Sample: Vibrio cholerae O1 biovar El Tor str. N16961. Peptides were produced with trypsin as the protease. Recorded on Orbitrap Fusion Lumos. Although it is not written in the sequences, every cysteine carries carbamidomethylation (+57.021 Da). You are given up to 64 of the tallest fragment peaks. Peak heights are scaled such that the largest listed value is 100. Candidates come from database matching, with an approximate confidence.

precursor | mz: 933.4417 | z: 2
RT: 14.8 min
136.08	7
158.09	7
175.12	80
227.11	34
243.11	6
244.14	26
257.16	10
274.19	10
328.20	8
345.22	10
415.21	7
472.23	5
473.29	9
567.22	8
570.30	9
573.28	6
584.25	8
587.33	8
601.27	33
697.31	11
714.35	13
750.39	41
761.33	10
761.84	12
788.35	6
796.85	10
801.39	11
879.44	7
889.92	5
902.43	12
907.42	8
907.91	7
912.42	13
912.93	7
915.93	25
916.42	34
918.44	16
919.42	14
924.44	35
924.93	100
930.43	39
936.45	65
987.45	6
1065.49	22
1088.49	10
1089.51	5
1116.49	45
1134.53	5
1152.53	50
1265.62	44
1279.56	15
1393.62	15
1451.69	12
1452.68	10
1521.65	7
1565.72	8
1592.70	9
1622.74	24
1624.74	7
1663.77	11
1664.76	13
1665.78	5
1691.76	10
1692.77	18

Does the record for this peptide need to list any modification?
No modification to report.

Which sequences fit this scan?
SRGNGELSEGEYNQAVR
P(correct): 0.99

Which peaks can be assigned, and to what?
| m/z | ion |
|---|---|
| 924.93 | prec-NH3^2 |
| 175.12 | y1 |
| 936.45 | y8 |
| 1152.53 | y10 |
| 1116.49 | b11 |
| 1265.62 | y11 |
| 750.39 | y6 |
| 930.43 | b9 |
| 924.44 | prec-H2O^2 |
| 227.11 | b2-NH3 |
| 601.27 | b6 |
| 244.14 | b2 |
| 1622.74 | y15 |
| 1065.49 | y9 |
| 1692.77 | b16 M+1 |
| 918.44 | y8-H2O |
| 1279.56 | b12 |
| 919.42 | y8-NH3 |
| 912.42 | b9-H2O |
| 714.35 | b7 |
| 761.84 | b14^2 M+1 |
| 1663.77 | a16 |
| 801.39 | b8 |
| 761.33 | b14^2 |
| 257.16 | y2-NH3 |
| 1691.76 | b16 |
| 345.22 | y3 |
| 1088.49 | a11 |
| 274.19 | y2 |
| 796.85 | b15^2 |
| 1592.70 | b15 |
| 570.30 | y5-NH3 |
| 473.29 | y4 |
| 328.20 | y3-NH3 |
| 1565.72 | y14 |
| 584.25 | b6-NH3 |
| 587.33 | y5 |
| 158.09 | y1-NH3 |
| 415.21 | b4 |
| 136.08 | immonium Y |
| 879.44 | y7 |
| 1521.65 | b14 |
| 243.11 | internal-NQ |
| 987.45 | b10 |
| 889.92 | y16^2 |
| 472.23 | b5 |
| 1134.53 | y10-H2O |